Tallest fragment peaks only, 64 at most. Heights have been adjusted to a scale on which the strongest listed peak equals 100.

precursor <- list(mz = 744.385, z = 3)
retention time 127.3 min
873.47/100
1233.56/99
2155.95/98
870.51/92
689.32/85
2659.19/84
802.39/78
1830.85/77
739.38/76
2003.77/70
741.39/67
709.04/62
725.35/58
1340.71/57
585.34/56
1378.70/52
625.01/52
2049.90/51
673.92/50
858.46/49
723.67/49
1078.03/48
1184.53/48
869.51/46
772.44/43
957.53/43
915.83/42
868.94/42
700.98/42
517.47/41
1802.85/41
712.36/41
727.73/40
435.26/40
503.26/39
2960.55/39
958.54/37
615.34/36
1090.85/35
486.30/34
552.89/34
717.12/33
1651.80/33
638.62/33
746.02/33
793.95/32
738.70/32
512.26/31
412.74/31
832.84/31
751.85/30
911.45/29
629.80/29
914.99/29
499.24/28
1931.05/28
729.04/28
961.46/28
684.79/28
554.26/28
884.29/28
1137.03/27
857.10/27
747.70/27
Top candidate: DGETLEELM[Oxidation]KLSPEELLLR
ID confidence: 90%
Elemental formula: C96H163N23O35S
Backbone bonds with an ion: 6 of 18
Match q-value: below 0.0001
Organism: Homo sapiens
Order not fixed by the main ion series: D1-T4, E7-S12, E14-L16, L17-R19
Interpreted peaks:
873.47/100 = none
1233.56/99 = none
2155.95/98 = none
870.51/92 = none
689.32/85 = none
2659.19/84 = none
802.39/78 = none
1830.85/77 = b16
739.38/76 = none
2003.77/70 = none
741.39/67 = none
709.04/62 = none
725.35/58 = none
1340.71/57 = none
585.34/56 = none
1378.70/52 = none
625.01/52 = none
2049.90/51 = none
673.92/50 = none
858.46/49 = y14++
723.67/49 = none
1078.03/48 = none
1184.53/48 = none
869.51/46 = y7
772.44/43 = y6
957.53/43 = none
915.83/42 = none
868.94/42 = none
700.98/42 = none
517.47/41 = none
1802.85/41 = a16
712.36/41 = none
727.73/40 = none
435.26/40 = y7++
503.26/39 = none
2960.55/39 = none
958.54/37 = none
615.34/36 = none
1090.85/35 = none
486.30/34 = none
552.89/34 = none
717.12/33 = none
1651.80/33 = none
638.62/33 = none
746.02/33 = none
793.95/32 = y13++
738.70/32 = p-NH3+++
512.26/31 = none
412.74/31 = none
832.84/31 = none
751.85/30 = none
911.45/29 = none
629.80/29 = b11-NH3++
914.99/29 = y15++
499.24/28 = none
1931.05/28 = none
729.04/28 = none
961.46/28 = none
684.79/28 = none
554.26/28 = none
884.29/28 = none
1137.03/27 = none
857.10/27 = none
747.70/27 = none

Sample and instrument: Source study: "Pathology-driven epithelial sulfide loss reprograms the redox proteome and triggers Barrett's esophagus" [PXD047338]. Species of origin: Homo sapiens. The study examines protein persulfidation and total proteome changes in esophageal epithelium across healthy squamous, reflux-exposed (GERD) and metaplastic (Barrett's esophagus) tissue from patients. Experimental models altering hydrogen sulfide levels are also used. The sample: material: esophageal biopsy. Protease: trypsin. The mass spectrometer was timsTOF Pro 2.